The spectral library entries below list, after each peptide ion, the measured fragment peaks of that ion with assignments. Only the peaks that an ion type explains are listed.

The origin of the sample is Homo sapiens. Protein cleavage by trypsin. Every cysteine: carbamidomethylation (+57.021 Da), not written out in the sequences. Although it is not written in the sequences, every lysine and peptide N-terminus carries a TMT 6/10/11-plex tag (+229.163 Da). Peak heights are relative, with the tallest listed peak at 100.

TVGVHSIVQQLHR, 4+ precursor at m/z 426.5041
101.071|9 "imm(Q)"
110.072|100 "imm(H)"
112.087|2 "imm(R-NH3)"
173.129|12 "SI-CO internal"
175.118|41 "y1+"
201.124|3 "SI internal"
225.098|3 "HS internal"
230.170|7 "whole tag"
242.150|10 "QL internal"
251.152|3 "LH internal"
295.153|4 "y2-NH3+"
312.177|19 "y2+"
331.218|7 "b1+"
362.221|9 "b5++"
396.732|16 "b6-H2O++"
405.737|19 "b6++"
430.284|2 "b2+"
453.271|2 "b7-H2O++"
487.309|28 "b3+"
536.295|3 "y4-NH3+"
553.326|3 "y4+"
558.382|10 "a4+"
586.377|31 "b4+"
664.352|3 "y5-NH3+"
681.390|2 "y5+"
723.430|2 "b5+"
Reliability: 0.99

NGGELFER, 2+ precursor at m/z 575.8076
102.055|19 "imm(E)"
112.087|12 "imm(R-NH3)"
120.081|78 "imm(F)"
158.092|17 "y1-NH3+"
175.119|100 "y1+"
230.170|77 "whole tag"
233.164|8 "LF-CO internal"
244.093|4 "GGE internal"
249.123|5 "FE-CO internal"
261.161|3 "LF internal"
277.119|7 "FE internal"
287.135|8 "y2-NH3+"
304.162|7 "y2+"
316.218|3 "a1+"
344.212|12 "b1+"
401.235|3 "b2+"
434.203|8 "y3-NH3+"
458.257|12 "b3+"
559.305|14 "a4+"
564.318|17 "y4+"
587.299|71 "b4+"
672.383|11 "a5+"
682.376|11 "b5-H2O+"
683.352|3 "b5-NH3+"
700.383|46 "b5+"
807.406|8 "y7+"
819.453|7 "a6+"
847.453|12 "b6+"
Reliability: 0.99

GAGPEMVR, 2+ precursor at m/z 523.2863
104.053|29 "imm(M)"
112.087|8 "imm(R-NH3)"
157.108|2 "y1-H2O+"
158.092|14 "y1-NH3+"
175.119|83 "y1+"
203.121|8 "MV-CO internal"
227.102|10 "PE internal"
230.170|30 "whole tag"
231.116|5 "MV internal"
257.160|9 "y2-NH3+"
259.196|5 "a1+"
274.187|6 "y2+"
284.124|7 "GPE internal"
287.192|11 "b1+"
330.234|11 "a2+"
358.143|8 "PEM internal"
358.229|12 "b2+"
388.200|6 "y3-NH3+"
405.228|22 "y3+"
415.164|2 "GPEM internal"
415.250|34 "b3+"
613.351|28 "a5+"
631.324|5 "y5+"
641.346|100 "b5+"
688.351|10 "y6+"
744.392|20 "a6+"
759.381|7 "y7+"
772.386|37 "b6+"
Reliability: 0.99